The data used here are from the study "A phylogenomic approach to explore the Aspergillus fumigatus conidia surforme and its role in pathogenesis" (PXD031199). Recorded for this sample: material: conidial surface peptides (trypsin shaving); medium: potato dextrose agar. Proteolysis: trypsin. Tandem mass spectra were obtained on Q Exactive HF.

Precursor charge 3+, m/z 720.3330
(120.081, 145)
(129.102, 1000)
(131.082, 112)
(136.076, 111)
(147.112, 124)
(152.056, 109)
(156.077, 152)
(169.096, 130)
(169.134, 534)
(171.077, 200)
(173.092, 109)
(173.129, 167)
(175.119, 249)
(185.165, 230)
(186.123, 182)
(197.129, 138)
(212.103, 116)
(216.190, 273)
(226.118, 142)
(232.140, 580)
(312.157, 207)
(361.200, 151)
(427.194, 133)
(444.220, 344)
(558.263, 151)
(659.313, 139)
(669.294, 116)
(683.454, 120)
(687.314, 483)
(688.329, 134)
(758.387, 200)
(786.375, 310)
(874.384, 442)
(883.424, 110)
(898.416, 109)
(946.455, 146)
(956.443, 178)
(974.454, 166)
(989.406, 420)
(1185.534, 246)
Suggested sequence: SGGRNGSAVTSPVDGMQNPDGR
Estimated probability: 90%
Precursor mass error: -2.3 ppm
Explained intensity: 55%
Bonds covered: 9 of 21
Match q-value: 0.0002
Neutral mass: 2157.977 Da
Order not fixed by the main ion series: S1-A8, T10-S11, P12-V13, G15-Q17, P19-D20
Peak assignments: [(169.134, "int(PV-CO)"), (175.119, "y1"), (197.129, "int(PV)"), (212.103, "int(NP)"), (232.140, "y2"), (312.157, "int(PVD)"), (427.194, "y4-NH3"), (444.220, "y4"), (558.263, "y5"), (687.314, "b8"), (758.387, "a9"), (786.375, "b9"), (874.384, "y8"), (898.416, "b19-NH3++"), (956.443, "b11-H2O"), (974.454, "b11"), (989.406, "y9"), (1185.534, "y11")]